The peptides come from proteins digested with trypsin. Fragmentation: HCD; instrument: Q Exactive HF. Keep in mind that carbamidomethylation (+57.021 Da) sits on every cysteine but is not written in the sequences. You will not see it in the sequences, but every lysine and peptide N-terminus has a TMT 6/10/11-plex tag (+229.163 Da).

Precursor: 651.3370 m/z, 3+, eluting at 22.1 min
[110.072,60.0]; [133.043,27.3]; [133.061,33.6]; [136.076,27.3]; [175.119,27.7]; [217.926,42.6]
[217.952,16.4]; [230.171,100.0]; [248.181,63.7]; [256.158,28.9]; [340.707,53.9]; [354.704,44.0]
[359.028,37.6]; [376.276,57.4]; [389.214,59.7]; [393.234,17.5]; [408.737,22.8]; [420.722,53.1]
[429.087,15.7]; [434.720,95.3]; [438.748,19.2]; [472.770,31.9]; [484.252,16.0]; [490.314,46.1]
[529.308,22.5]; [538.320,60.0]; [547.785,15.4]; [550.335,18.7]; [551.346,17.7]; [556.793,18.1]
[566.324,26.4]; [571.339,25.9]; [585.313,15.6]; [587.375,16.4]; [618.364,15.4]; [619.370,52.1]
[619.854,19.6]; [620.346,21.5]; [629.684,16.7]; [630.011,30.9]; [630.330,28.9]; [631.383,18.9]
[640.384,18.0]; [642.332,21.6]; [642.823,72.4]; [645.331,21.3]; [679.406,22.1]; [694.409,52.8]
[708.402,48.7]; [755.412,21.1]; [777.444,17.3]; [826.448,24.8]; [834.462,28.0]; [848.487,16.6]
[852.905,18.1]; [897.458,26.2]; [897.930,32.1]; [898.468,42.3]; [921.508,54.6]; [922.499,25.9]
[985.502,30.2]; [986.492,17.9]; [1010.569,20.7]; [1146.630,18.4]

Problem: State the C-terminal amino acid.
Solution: It is lysine (K).

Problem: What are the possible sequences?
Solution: VGQGHCVSGM(ox)GFNK, 99%

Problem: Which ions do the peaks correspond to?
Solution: Imm-H at 110.072, Imm-C(cam) at 133.043, intact tag at 230.171, b5(2+) at 354.704, y1 at 376.276, b6(2+) at 434.720, b7(2+) at 484.252, y2 at 490.314, b4 at 571.339, precursor-H2O(3+) at 645.331, y4 at 694.409, b5 at 708.402, y5-CH4SO at 777.444, y6-CH4SO at 834.462, y6 at 898.468, y7 at 985.502

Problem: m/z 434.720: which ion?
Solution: m/z 434.720 = b6(2+); the first 6 residues (VGQGHC), charge 2+.

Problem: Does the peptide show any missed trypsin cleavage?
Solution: No missed sites.

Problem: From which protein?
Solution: Fibrillin-2 (Fbn2, F1M5Q4), residues 2721 to 2734.

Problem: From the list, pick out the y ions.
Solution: y1, y2, y4, y6 and y7.